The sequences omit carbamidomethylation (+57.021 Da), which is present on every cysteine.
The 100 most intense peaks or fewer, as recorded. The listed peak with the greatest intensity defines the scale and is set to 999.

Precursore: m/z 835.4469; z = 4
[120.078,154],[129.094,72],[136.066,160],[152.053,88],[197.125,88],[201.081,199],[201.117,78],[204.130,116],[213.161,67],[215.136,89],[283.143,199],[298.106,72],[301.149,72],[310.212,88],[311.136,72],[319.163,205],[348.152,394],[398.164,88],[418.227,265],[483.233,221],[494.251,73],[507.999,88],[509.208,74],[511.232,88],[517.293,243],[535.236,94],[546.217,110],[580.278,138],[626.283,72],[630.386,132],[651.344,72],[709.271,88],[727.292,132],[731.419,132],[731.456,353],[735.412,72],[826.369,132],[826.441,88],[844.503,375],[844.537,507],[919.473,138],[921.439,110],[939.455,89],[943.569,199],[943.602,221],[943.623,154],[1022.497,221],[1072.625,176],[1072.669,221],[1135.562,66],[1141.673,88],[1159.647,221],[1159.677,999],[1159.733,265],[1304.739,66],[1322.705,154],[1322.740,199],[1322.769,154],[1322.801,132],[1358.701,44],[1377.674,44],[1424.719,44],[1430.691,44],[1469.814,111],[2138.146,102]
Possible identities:
  FGLSIQNAQLHLFAFLFAVAAGT(ph)VIGGPVGDK (0.50)
  VIGHLNTMHTISSM(ox)AWRQRPHHGIWLSR picked at isotope +1 (0.10)
Neutral mass: 3337.758 Da
Fragment ions, assuming the first: 301.149 (y_3-H2O), 319.163 (y_3), 418.227 (y_4), 735.412 (b_13++), 826.441 (y_17++), 1022.497 (y_10), 1304.739 (b_12-H2O), 1322.705 (b_12), 1469.814 (b_13)

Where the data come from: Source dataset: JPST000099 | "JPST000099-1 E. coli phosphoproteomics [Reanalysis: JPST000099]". This one is from Escherichia coli. Sample details: extract: phosphopeptide enrichment. Enzymatic digestion was performed using trypsin. The mass spectrometer used for acquisition was TripleTOF 5600.